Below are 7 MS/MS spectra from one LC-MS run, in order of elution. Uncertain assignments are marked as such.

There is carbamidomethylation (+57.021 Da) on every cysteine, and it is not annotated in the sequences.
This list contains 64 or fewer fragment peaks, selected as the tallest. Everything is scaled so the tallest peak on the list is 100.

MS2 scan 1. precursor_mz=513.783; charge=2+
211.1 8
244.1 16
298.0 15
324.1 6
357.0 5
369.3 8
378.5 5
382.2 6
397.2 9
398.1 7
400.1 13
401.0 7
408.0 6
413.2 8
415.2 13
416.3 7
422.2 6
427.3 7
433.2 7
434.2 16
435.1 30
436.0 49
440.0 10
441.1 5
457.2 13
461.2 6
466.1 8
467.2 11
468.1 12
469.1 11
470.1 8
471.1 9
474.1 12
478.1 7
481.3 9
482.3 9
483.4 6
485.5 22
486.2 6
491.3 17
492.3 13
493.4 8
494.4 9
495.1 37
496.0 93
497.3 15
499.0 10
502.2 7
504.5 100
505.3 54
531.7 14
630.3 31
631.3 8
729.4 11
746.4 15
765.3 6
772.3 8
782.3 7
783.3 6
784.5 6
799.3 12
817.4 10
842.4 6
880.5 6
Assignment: SPLVSQPGNK
Confidence: moderate, 80%
Alternative assignments: n/a
Fragment annotation:
ion	m/z
y(4)	415.2
y(6)	630.3
y(7)	729.4
y(8)	842.4
b(3)	298.0
b(4)	397.2
b(9)	880.5
y(2)-NH3	244.1
b(5)-H2O	466.1
a(4)	369.3
precursor-H2O++	504.5
y(6) 13C	631.3

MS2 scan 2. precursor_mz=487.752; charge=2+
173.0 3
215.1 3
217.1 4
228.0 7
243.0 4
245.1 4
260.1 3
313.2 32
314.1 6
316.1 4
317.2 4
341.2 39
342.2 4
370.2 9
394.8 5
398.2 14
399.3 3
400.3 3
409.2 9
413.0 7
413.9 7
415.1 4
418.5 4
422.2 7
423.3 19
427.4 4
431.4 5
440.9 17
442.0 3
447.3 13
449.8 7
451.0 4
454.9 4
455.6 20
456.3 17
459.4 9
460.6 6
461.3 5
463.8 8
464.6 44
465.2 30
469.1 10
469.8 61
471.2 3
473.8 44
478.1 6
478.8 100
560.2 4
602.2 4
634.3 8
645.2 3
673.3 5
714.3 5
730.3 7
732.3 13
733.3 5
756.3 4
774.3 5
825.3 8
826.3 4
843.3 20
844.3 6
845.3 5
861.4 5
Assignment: no peptide assigned

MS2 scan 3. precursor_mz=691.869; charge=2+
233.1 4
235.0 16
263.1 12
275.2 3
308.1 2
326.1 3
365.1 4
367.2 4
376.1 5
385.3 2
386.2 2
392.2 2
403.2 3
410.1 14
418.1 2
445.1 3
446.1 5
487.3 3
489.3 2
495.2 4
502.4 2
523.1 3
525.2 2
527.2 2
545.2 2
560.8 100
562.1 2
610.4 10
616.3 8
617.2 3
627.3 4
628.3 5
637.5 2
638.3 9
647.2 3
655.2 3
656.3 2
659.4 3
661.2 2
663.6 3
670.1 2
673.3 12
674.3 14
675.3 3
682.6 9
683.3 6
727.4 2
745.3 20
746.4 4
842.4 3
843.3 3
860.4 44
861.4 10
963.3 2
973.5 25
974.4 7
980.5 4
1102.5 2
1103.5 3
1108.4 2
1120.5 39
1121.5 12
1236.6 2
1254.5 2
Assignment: none found

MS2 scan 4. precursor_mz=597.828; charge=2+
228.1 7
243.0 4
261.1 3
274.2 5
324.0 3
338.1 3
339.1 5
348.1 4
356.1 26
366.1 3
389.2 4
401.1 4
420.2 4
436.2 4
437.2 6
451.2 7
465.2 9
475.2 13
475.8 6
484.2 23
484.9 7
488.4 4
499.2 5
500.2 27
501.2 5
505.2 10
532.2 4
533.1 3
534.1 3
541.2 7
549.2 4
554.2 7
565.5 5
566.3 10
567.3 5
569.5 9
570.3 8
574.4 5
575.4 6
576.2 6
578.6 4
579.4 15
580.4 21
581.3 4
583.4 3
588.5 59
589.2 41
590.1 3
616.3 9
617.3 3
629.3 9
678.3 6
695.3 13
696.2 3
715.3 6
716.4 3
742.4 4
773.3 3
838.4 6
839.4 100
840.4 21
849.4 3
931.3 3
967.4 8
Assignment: unidentified

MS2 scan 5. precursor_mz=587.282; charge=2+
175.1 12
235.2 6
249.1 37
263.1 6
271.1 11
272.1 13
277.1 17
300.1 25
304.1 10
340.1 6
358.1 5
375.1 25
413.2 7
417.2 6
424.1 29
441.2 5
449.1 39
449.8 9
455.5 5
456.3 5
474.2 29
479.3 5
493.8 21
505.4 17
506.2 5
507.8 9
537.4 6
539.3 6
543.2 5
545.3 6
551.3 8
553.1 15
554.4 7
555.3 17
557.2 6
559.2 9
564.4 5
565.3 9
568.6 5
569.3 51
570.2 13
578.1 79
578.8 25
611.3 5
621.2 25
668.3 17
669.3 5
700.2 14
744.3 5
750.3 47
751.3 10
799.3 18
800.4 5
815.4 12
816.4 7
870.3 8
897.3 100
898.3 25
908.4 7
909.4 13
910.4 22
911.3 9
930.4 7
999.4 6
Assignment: no confident match

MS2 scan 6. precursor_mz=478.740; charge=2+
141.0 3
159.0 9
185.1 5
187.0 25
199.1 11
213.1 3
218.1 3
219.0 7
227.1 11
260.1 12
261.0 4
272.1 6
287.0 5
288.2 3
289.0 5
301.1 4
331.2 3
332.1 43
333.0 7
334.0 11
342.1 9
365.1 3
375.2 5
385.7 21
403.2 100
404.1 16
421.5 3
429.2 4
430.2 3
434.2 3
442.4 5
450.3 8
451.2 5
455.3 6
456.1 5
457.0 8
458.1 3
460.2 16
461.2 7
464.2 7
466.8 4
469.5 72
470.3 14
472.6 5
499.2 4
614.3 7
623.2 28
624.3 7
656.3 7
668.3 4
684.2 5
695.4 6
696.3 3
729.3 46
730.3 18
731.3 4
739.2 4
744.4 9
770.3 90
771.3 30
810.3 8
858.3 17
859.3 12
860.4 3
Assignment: no reliable match

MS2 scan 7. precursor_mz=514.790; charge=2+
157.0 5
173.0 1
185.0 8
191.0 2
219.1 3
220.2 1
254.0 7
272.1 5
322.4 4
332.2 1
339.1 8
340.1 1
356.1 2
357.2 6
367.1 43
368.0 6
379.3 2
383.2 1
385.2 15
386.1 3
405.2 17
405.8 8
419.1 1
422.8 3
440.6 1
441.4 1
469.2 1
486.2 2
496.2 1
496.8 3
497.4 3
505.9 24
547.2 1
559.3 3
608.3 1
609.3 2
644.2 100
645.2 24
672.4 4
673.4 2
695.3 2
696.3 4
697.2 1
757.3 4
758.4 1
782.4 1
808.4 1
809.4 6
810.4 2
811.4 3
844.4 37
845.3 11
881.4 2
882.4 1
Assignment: AISIPDSLGR
Confidence: moderate, 70%
Alternative assignments: n/a
Fragment annotation:
ion	m/z
y(6)	644.2
y(7)	757.3
y(8)	844.4
y(8)++	422.8
b(2)	185.0
b(3)	272.1
b(4)	385.2
b(3)-H2O	254.0
b(4)-H2O	367.1
a(4)	357.2
precursor-H2O++	505.9
b(4)-H2O 13C	368.0
b(4) 13C	386.1
y(6) 13C	645.2
y(7) 13C	758.4
y(8) 13C	845.3

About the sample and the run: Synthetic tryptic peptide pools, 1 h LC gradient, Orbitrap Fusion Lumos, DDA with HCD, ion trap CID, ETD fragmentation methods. Recorded for this sample: run type: standard; material: synthetic tryptic peptide pool. These are CID spectra. The fragment scans are low resolution (about ±0.5 m/z). No biological sample was used; the peptides were synthesised.